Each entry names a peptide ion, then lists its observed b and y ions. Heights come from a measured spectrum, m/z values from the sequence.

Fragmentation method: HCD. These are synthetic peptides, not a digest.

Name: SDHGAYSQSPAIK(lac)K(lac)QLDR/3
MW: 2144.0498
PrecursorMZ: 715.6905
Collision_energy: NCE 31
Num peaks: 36
175.119 100 y1
202.119 4 y3++
266.148 1 y4++
290.146 29 y2
340.125 7 b3
359.643 1 b7++
366.206 6 y5++
397.147 12 b4
403.230 23 y3
423.672 2 b8++
466.264 23 y6++
467.188 6 b9++
468.184 25 b5
515.715 7 b10++
522.806 13 y7++
531.289 43 y4
551.233 18 b11++
558.325 4 y8++
606.851 69 y9++
607.775 15 b12++
631.247 20 b6
650.367 3 y10++
707.833 17 b13++
718.279 15 b7
731.405 77 y5
807.892 1 b14++
839.444 1 y13++
846.338 24 b8
931.521 67 y6
933.370 21 b9
1044.605 32 y7
1101.460 20 b11
1115.642 19 y8
1212.695 30 y9
1214.544 16 b12
1414.660 10 b13

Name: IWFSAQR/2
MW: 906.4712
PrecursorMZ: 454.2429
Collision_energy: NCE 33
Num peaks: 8
175.119 52 y1
300.171 11 b2
303.178 4 y2
374.215 7 y3
461.247 24 y4
605.308 10 b5
608.315 100 y5
794.394 26 y6

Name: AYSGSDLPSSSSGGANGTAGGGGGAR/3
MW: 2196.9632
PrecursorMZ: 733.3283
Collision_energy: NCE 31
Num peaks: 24
175.119 100 y1
235.108 19 b2
303.178 63 y3
322.140 9 b3
352.178 5 y9++
379.161 1 b4
417.220 7 y5
466.193 6 b5
474.242 18 y6
501.739 3 y13++
531.263 92 y7
581.220 25 b6
602.300 69 y8
694.304 23 b7
752.840 28 y19++
760.370 27 y10
874.413 23 y11
945.450 3 y12
982.439 2 y24++
1059.493 10 y14
1146.525 1 y15
1233.557 3 y16
1324.565 1 b15
1504.673 1 y19

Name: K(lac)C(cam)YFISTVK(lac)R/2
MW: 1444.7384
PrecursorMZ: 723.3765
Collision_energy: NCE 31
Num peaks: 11
175.119 100 y1
361.154 5 b2
375.235 31 y2
388.237 2 y6++
474.303 6 y3
486.728 11 b7++
575.351 29 y4
662.383 87 y5
775.467 75 y6
922.536 77 y7
1085.599 69 y8